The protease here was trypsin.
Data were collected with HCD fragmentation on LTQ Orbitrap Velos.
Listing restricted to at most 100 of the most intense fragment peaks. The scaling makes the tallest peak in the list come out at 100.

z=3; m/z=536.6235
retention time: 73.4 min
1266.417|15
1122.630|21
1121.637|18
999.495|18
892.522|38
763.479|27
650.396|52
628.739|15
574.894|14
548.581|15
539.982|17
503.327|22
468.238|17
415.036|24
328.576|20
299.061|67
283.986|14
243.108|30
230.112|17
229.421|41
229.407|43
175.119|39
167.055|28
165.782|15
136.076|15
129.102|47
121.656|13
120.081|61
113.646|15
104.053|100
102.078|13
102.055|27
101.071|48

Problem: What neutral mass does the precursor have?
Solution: With 1.00728 as the proton mass, (m/z − 1.00728) × 3 = 1606.849 Da.

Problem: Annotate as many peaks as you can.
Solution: y1 175.12, y4 503.33, y5 650.40, y6 763.48, y7 892.52, y9 1121.64, immonium Q 101.07, immonium E 102.06, immonium M 104.05, immonium F 120.08

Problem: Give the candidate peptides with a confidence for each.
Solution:
- MNQLTQELFSLKR: secure

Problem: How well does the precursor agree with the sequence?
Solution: The theoretical m/z is 536.6240, which gives an error of -0.9 ppm.